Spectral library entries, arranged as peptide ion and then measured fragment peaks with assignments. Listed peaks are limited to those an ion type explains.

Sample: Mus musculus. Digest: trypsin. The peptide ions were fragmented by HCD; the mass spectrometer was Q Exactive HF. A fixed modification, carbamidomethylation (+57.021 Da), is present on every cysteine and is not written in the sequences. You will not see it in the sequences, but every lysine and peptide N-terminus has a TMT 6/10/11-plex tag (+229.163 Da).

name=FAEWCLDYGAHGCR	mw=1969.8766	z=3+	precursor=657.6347
m/e | RA | Annotation
133.043 | 283 | immonium C(cam)
136.076 | 405 | immonium Y
158.093 | 41 | y1-NH3
159.092 | 655 | immonium W
175.119 | 199 | y1
209.104 | 73 | internal AH
230.170 | 366 | intact tag
265.119 | 41 | y4++
266.125 | 93 | internal GAH
375.145 | 36 | y3-NH3
377.238 | 214 | b1
392.171 | 246 | y3
420.281 | 91 | a2
448.276 | 352 | b2
512.204 | 102 | y4-NH3
529.230 | 155 | y4
549.324 | 230 | a3
577.319 | 1000 | b3
600.266 | 41 | y5
735.404 | 135 | a4
763.398 | 141 | b4
820.354 | 169 | y7
935.377 | 39 | y8
Match probability: 0.99

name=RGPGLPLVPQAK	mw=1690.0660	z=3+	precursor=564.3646
m/e | RA | Annotation
183.150 | 104 | internal LP-CO
198.124 | 89 | internal PQ-CO
211.144 | 219 | internal LP
226.119 | 242 | internal PQ
230.170 | 657 | intact tag
299.187 | 100 | b4++
376.276 | 389 | y1
386.271 | 75 | b1
404.255 | 337 | b6++
447.313 | 756 | y2
460.798 | 214 | b7++
558.345 | 264 | y3-NH3
575.372 | 424 | y3
597.366 | 72 | b4
672.425 | 1000 | y4
682.455 | 224 | a5
693.425 | 434 | b5-NH3
710.451 | 289 | b5
790.474 | 79 | b6-NH3
892.594 | 468 | a7
920.589 | 282 | b7
Match probability: 0.99